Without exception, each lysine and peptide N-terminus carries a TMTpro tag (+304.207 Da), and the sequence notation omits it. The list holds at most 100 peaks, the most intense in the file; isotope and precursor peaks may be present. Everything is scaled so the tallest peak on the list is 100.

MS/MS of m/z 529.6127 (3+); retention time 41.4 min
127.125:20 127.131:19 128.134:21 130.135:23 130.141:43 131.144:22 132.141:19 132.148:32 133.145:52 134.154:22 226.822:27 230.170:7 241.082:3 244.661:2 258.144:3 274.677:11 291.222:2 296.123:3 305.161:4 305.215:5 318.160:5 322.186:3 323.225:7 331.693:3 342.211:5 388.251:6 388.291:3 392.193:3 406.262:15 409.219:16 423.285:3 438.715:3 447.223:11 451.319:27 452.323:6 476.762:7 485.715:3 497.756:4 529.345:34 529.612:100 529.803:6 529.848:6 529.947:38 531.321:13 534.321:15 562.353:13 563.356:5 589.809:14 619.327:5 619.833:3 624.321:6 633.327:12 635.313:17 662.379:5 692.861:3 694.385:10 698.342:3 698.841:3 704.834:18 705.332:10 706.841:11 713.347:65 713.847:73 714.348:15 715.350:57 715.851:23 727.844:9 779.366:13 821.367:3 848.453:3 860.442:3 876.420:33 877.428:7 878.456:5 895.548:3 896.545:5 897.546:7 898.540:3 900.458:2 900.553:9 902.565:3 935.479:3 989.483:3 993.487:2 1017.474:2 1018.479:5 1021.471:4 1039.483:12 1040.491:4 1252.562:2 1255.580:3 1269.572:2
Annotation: reporter = 127.125; reporter = 127.131; reporter = 128.134; reporter = 130.135; reporter = 130.141; reporter = 131.144; reporter = 132.141; reporter = 132.148; reporter = 133.145; reporter = 134.154; b2²⁺ = 274.677; y2-NH3 = 305.161; tag ion = 305.215; y5²⁺ = 318.160; y2 = 322.186; y3-NH3 = 392.193; y3 = 409.219; y8²⁺ = 438.715; b6²⁺ = 476.762; p³⁺ = 529.612; p³⁺ 13C = 529.947; b2-NH3 = 531.321; b8²⁺ = 589.809; b9-H2O²⁺ = 624.321; b9²⁺ = 633.327; y5 = 635.313; b3-NH3 = 694.385; b10-NH3²⁺ = 698.342; b10-NH3²⁺ 13C = 698.841; y7 = 779.366; b5-NH3 = 848.453; y8 = 876.420; y8 13C = 877.428; y9-H2O = 1021.471; y9 = 1039.483; y9 13C = 1040.491
ID: SRYPGSPESFR (confident)
Modifications: only the fixed ones; Precursor error: -0.7 ppm; Share of listed intensity explained: 52%; Bonds covered: 6 of 10; Protein's organism: Bdellovibrio bacteriovorus; Neutral mass: 1585.816 Da; Order not shown by the fragments: S1-R2, G5-S6, P7-E8, F10-R11

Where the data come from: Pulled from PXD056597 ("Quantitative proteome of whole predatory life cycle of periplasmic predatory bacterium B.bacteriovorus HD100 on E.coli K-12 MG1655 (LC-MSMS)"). The material is from Bdellovibrio bacteriovorus HD100. Sample details: strain: HD100 and K-12 MG1655; material: cell pellet; genotype: wild type; medium: Ca/HEPES buffer. The digesting enzyme was trypsin. The mass spectrometer was Orbitrap Fusion Lumos.